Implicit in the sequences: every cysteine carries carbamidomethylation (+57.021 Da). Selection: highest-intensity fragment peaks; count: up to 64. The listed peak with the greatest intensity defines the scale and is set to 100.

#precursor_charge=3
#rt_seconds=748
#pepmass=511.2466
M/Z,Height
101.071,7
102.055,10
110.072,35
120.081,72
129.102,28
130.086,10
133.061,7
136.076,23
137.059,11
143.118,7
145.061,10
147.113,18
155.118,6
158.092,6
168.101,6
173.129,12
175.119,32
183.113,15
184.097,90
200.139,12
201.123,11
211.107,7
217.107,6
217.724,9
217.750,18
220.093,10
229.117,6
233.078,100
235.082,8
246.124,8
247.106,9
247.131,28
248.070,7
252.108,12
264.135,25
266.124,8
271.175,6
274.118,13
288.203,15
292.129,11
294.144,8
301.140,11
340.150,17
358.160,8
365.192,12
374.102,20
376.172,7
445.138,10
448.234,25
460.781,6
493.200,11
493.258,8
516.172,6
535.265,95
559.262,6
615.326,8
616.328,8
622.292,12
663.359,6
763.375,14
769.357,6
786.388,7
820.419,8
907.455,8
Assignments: 175.119 y(1) +R, 288.203 y(2) +L, 448.234 y(3) +C, 535.265 y(4) +S, 763.375 y(5) +K[Succinyl], 365.192 b(3) +LNH, 247.131 b(4)^2 +Q, 622.292 b(5) +E, 769.357 b(6) +F, 158.092 y(1)-17, 271.175 y(2)-17, 211.107 b(2)-17, 200.139 a(2), 101.071 Q immonium, 102.055 E immonium, 110.072 H immonium, 120.081 F immonium
Rank 1: LNHQEFK[Succinyl]SCLR [high]
Elemental formula: C65H102N20O21S; Precursor error: -4.5 ppm; Intensity explained: 37%; Source protein: Spectrin alpha chain, non-erythrocytic 1 (Sptan1, P16546); Precursor neutral mass: 1530.718 Da; Order not shown by the fragments: L1-H3

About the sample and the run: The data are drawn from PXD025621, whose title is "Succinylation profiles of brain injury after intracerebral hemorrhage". organism=Mus musculus. Sample details: strain: C57BL/6; material: brain tissue; treatment: sham (saline injection); time: 3 days after surgery; extract: succinyllysine-enriched peptides. Peptides were generated by digestion with trypsin. Instrument used: Q Exactive HF. Fragmentation used: HCD.